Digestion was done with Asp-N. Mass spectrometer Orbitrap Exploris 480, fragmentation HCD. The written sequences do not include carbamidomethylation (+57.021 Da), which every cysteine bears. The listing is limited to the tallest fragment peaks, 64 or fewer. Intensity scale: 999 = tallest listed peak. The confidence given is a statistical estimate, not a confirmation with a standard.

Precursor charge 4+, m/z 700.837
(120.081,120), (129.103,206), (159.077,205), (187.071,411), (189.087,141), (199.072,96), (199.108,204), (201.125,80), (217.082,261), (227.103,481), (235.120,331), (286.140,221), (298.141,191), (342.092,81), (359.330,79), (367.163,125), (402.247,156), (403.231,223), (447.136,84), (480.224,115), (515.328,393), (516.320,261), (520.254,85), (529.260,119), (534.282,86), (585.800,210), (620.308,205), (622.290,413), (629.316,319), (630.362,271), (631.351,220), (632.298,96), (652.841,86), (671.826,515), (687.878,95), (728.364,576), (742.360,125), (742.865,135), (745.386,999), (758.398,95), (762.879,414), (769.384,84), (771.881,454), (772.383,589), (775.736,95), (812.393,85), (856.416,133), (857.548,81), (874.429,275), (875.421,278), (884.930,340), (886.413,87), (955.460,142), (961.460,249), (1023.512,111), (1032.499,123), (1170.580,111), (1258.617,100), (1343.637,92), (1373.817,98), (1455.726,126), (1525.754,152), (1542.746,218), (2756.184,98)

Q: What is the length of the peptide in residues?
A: Residues: 24.

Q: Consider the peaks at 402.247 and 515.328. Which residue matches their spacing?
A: The match is leucine or isoleucine (L/I): gap 113.081, residue mass 113.084.

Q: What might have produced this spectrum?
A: DAVPHPRFYCVLSPEASEDDLNRL
Probability correct: 99%

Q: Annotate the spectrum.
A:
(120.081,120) [imm F], (129.103,206) [?], (159.077,205) [a2], (187.071,411) [b2], (189.087,141) [internal SE-CO], (199.072,96) [internal SE-H2O], (199.108,204) [internal PE-CO], (201.125,80) [internal LS], (217.082,261) [internal SE], (227.103,481) [internal PE], (235.120,331) [internal PH], (286.140,221) [b3], (298.141,191) [internal PEA], (342.092,81) [?], (359.330,79) [?], (367.163,125) [?], (402.247,156) [y3], (403.231,223) [?], (447.136,84) [internal SEDD], (480.224,115) [?], (515.328,393) [y4], (516.320,261) [?], (520.254,85) [b5], (529.260,119) [?], (534.282,86) [?], (585.800,210) [?], (620.308,205) [?], (622.290,413) [b10++], (629.316,319) [?], (630.362,271) [y5], (631.351,220) [?], (632.298,96) [?], (652.841,86) [?], (671.826,515) [b11++], (687.878,95) [?], (728.364,576) [b12++], (742.360,125) [?], (742.865,135) [?], (745.386,999) [y6], (758.398,95) [?], (762.879,414) [b13-H2O++], (769.384,84) [?], (771.881,454) [b13++], (772.383,589) [b13++ iso1], (775.736,95) [?], (812.393,85) [?], (856.416,133) [y7-H2O], (857.548,81) [?], (874.429,275) [y7], (875.421,278) [?], (884.930,340) [b15++], (886.413,87) [?], (955.460,142) [b17-NH3++], (961.460,249) [y8], (1023.512,111) [?], (1032.499,123) [y9], (1170.580,111) [?], (1258.617,100) [?], (1343.637,92) [?], (1373.817,98) [?], (1455.726,126) [b12], (1525.754,152) [?], (1542.746,218) [b13], (2756.184,98) [?]

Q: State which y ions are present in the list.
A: y3, y4, y5, y6, y7, y8 and y9.

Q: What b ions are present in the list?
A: b2, b3, b5, b10, b11, b12, b13 and b15.

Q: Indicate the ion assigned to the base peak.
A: The signal at m/z 745.386 corresponds to y6, namely the last 6 residues (DDLNRL), charge 1+.